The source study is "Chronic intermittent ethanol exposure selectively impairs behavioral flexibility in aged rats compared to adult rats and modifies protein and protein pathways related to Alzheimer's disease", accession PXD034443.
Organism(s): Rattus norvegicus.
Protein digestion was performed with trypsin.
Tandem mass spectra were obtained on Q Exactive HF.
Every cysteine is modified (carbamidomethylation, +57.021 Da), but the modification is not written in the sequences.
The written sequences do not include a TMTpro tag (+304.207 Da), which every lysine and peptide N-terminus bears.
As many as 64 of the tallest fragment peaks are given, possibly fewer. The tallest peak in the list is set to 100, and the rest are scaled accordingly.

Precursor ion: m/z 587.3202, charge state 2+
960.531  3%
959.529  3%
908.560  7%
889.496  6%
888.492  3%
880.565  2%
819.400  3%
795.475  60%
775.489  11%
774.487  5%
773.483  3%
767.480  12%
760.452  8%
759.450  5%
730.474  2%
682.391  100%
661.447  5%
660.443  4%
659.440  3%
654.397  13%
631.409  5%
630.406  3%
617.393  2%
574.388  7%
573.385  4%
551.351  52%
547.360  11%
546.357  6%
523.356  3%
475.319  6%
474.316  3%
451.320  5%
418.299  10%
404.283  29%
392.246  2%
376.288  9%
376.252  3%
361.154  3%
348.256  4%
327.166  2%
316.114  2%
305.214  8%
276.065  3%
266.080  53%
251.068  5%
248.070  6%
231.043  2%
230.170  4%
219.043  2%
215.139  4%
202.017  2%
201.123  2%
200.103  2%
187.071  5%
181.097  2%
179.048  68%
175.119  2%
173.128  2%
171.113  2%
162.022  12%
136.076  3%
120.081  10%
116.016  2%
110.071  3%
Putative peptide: VFMLLSC
Estimated confidence: 0.98
Calculated monoisotopic mass: 1172.6258 Da
Mass error: +0.0 ppm
Share of listed intensity explained: 69%
Cleavages seen: 6 of 6
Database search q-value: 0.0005
Protein: Dual E2 ubiquitin-conjugating enzyme/E3 ubiquitin-protein ligase BIRC6 (Birc6, A0A0G2JZ53)
Residues: 2198-2204
Measured neutral mass: 1172.626 Da
Specificity: one end was not made by the enzyme
Order not fixed by the main ion series: none
Annotated peaks:
* 120.081 = imm. F
* 173.128 = internal LS-CO
* 179.048 = y1
* 201.123 = internal LS
* 248.070 = y2-H2O
* 266.080 = y2
* 305.214 = tag ion
* 361.154 = y3-H2O
* 376.288 = a1
* 404.283 = b1
* 523.356 = a2
* 551.351 = b2
* 654.397 = a3
* 682.391 = b3
* 767.480 = a4
* 795.475 = b4
* 880.565 = a5
* 908.560 = b5